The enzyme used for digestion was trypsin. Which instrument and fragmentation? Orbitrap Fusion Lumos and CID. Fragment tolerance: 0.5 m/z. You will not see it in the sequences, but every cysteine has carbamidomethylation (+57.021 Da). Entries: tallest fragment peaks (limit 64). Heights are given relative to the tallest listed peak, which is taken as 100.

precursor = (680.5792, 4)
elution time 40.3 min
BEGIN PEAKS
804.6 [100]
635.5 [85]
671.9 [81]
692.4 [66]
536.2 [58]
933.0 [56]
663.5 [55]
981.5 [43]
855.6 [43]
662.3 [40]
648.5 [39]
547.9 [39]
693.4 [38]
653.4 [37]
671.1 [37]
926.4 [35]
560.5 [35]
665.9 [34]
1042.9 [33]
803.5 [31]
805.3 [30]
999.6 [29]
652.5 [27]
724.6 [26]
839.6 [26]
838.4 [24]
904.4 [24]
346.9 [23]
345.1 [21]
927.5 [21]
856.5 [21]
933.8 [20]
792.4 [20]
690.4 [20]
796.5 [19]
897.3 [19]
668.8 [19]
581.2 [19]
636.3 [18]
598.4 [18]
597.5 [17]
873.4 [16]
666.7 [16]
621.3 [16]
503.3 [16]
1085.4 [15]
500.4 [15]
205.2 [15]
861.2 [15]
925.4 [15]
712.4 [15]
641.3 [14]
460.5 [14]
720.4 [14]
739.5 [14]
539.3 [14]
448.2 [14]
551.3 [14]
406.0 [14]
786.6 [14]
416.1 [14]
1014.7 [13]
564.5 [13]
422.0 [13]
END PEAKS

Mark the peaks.
346.9 (b_7²⁺) | 460.5 (y_3) | 500.4 (b_10²⁺) | 536.2 (b_5) | 597.5 (y_4) | 635.5 (b_6) | 636.3 (b_6 13C) | 692.4 (b_7) | 693.4 (b_7 13C) | 724.6 (y_13²⁺) | 804.6 (y_14²⁺) | 838.4 (b_8-NH3) | 855.6 (b_8) | 856.5 (b_8 13C) | 861.2 (y_15²⁺) | 933.0 (y_17²⁺) | 981.5 (b_10-H2O) | 999.6 (b_10) | 1014.7 (y_18²⁺) | 1042.9 (y_19²⁺)

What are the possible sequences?
HLGNNVGYGSICAAGDHANTLHWVR, confident

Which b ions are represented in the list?
b5, b6, b7, b8 and b10.

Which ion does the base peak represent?
The annotation at m/z 804.6 is y_14²⁺, which stands for the last 14 residues (CAAGDHANTLHWVR), charge 2+.

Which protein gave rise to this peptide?
Xaa-Pro aminopeptidase (H641_07512, U1GC03), residues 281 to 305; the same sequence is also encoded elsewhere (other genes: 1).